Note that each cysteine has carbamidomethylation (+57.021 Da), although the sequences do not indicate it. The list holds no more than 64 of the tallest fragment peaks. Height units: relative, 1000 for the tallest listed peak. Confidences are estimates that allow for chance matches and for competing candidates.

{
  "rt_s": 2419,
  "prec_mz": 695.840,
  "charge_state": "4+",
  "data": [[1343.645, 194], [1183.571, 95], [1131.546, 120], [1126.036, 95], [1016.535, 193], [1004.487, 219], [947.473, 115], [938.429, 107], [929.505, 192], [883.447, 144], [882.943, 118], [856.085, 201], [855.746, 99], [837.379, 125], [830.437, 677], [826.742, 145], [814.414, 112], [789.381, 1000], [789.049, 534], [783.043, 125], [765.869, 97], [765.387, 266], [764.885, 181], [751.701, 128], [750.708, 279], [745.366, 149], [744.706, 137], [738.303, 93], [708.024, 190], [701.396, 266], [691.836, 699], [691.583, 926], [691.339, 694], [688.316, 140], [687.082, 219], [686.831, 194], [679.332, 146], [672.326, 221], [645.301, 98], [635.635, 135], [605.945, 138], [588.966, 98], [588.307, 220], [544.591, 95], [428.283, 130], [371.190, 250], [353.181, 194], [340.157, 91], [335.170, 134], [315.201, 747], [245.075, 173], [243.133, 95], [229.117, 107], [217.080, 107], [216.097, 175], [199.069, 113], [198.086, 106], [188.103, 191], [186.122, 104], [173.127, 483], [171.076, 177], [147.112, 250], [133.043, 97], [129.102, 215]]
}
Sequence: QSSIDELNEHVGKPDDSVELCLPAK [secure]
PTMs: only the fixed ones | Formula: C117H190N32O44S | Share of listed intensity explained: 73% | Backbone bonds with an ion: 19 of 24 | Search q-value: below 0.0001 | Protein: Helicase ATP-binding domain-containing protein (drh-3, Q93413) | Observed mass: 2779.331 Da
Peaks accounted for: y1 = 147.11, y3 = 315.20, y4 = 428.28, y5 = 588.31, y6 = 701.40, y7 = 830.44, y8 = 929.51, y9 = 1016.54, y10 = 1131.55, y12 = 1343.65, y12²⁺ = 672.33, y14²⁺ = 764.89, y15²⁺ = 814.41, y16²⁺ = 882.94, y16³⁺ = 588.97, y17²⁺ = 947.47, y18²⁺ = 1004.49, y20³⁺ = 750.71, y21³⁺ = 789.05, y22³⁺ = 826.74, y23³⁺ = 855.75, b2 = 216.10, y1-H2O = 129.10, b2-H2O = 198.09, b2-NH3 = 199.07, a2 = 188.10, parent-H2O⁴⁺ = 691.34, parent-NH3⁴⁺ = 691.58, internal GK = 186.12, internal DE-CO = 217.08, internal ID = 229.12, internal EL = 243.13, internal DE = 245.08, Imm-C(cam) = 133.04, parent-NH3⁴⁺+i = 691.84, y14²⁺+i = 765.39, y21³⁺+i = 789.38, y23³⁺+i = 856.09, y16²⁺+i = 883.45

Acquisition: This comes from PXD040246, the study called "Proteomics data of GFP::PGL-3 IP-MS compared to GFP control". Species of origin: Caenorhabditis elegans. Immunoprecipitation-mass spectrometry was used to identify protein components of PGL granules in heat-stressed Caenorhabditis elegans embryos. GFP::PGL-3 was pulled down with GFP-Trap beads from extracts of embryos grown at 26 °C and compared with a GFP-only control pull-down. Experimental condition: material: embryos; treatment: heat stress (26 °C); extract: GFP-Trap immunoprecipitation. Protease used: trypsin. Instrument: Orbitrap Exploris 480, HCD.